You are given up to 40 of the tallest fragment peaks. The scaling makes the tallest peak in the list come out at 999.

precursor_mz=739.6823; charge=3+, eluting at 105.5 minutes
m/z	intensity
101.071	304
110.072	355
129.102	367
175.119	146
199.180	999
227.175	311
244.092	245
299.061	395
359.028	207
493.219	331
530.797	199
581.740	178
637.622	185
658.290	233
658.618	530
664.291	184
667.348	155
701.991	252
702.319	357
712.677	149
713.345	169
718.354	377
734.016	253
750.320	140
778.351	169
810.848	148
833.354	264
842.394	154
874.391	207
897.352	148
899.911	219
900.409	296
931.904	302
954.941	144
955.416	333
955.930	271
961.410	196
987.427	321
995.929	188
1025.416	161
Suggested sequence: LLQDKDQLTHQM(+15.99)QEGTC(+57.02)R
ID confidence: confident
Chemical formula: C89H149N29O33S2
Precursor error: -2.9 ppm
Share of listed intensity explained: 63%
Organism: Homo sapiens
Observed mass: 2216.025 Da
Annotated peaks: 101.071 is imm. Q, 110.072 is imm. H, 175.119 is y1, 199.180 is a2, 227.175 is b2, 493.219 is y4, 581.740 is y9++, 664.291 is y16+++, 701.991 is y17+++, 702.319 is y17+++ M+1, 718.354 is prec-CH4SO+++, 734.016 is prec-NH3+++, 750.320 is y6, 833.354 is y7-CH4SO, 842.394 is y14-CH4SO++, 874.391 is y14++, 897.352 is y7, 899.911 is y15-CH4SO++, 900.409 is y15-CH4SO++ M+1, 931.904 is y15++, 961.410 is y8-CH4SO, 987.427 is y16-NH3++, 995.929 is y16++, 1025.416 is y8

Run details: The specimen is from Homo sapiens. The sample: material: ejaculated spermatozoa. Proteolysis was carried out with trypsin. Tandem mass spectra were obtained by HCD.